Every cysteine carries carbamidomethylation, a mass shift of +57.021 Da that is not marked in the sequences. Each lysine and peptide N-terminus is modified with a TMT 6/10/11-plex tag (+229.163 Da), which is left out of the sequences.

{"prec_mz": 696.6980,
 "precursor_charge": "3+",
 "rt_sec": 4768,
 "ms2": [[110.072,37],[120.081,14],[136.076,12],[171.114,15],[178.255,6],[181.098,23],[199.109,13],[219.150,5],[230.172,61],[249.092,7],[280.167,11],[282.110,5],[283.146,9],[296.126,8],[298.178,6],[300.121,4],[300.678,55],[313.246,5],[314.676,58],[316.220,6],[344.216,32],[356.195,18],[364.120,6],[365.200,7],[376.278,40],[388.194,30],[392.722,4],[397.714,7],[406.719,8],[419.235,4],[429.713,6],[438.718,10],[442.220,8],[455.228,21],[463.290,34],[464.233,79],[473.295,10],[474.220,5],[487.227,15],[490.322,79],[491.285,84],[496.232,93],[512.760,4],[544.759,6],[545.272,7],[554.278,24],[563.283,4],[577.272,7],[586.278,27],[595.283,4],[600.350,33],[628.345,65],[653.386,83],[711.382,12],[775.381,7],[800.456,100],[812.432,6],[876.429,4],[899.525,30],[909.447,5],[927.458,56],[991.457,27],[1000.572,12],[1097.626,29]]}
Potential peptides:
1) NFHM[Oxidation]TDPTVFYNK	very strong, 99%
PTMs: oxidation on M4 | Precursor error: +8.1 ppm | Matched intensity: 80% | Bonds covered: 12 of 12 | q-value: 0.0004 | Source protein: UPF0182 protein DSY1630 (DSY1630, Q24X23) | Location: 670-682 | Neutral mass: 2087.072 Da
Fragment annotation: 800.456 = y4, 496.232 = b6(2+), 491.285 = b2, 653.386 = y3, 490.322 = y2, 628.345 = b3, 230.172 = tag ion, 314.676 = b3(2+), 927.458 = b6-64, 376.278 = y1, 110.072 = H immonium, 463.290 = a2, 600.350 = a3, 344.216 = b1, 899.525 = y5, 388.194 = b4(2+), 1097.626 = y7, 991.457 = b6, 586.278 = b8-18(2+), 181.098 = int(PT-18), 487.227 = b6-18(2+), 171.114 = int(PT-28), 120.081 = F immonium, 199.109 = int(PT), 1000.572 = y6, 136.076 = Y immonium, 711.382 = b4-64, 280.167 = int(PTV-18), 473.295 = y2-17, 438.718 = b5(2+), 775.381 = b4, 249.092 = int(M[Oxidation]T), 298.178 = int(PTV), 429.713 = b5-18(2+), 364.120 = int(M[Oxidation]TD), 316.220 = a1, 812.432 = b5-64, 544.759 = b7(2+), 595.283 = b8(2+), 876.429 = b5

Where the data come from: The sample comes from Desulfitobacterium hafniense DCB-2. For digestion, trypsin was used. Tandem mass spectra were obtained on Orbitrap Fusion Lumos by means of HCD fragmentation.